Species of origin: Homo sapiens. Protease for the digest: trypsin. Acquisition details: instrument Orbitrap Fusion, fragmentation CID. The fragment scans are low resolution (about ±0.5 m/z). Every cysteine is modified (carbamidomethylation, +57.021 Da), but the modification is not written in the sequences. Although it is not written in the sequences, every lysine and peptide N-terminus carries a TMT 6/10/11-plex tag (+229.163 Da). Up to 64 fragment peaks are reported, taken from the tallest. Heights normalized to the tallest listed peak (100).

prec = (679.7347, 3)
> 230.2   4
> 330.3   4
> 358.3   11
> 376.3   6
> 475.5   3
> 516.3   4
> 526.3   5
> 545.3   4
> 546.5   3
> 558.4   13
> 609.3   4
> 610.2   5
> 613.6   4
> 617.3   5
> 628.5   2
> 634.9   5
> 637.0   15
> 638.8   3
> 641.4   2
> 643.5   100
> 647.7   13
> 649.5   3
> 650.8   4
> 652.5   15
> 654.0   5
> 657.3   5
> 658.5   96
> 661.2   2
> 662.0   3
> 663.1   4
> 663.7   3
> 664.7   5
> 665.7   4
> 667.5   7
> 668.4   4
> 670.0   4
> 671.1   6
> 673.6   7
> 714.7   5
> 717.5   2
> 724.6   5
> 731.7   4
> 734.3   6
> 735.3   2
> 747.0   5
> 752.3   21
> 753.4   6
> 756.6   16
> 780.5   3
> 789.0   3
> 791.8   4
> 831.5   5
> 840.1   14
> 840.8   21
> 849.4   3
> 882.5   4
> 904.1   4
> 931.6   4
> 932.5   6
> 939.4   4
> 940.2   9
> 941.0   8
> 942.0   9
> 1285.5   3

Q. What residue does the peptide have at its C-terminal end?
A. Arginine [R].

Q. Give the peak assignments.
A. 637.0 y5 | 643.5 y9++ | 756.6 y11++ | 840.8 y13++ | 358.3 b1 | 526.3 b3 | 752.3 b5 | 849.4 b6 | 652.5 b8++ | 882.5 b12++ | 753.4 b5 iso1

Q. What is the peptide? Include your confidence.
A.
* QPAPEPPKPYSLVR	almost certain

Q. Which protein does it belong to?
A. Serine/arginine repetitive matrix protein 2 (SRRM2, Q9UQ35), residues 162 to 175.

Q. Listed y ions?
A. y5, y9, y11 and y13.

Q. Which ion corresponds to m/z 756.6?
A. You are looking at y11++ at m/z 756.6, which corresponds to the last 11 residues (PEPPKPYSLVR), charge 2+.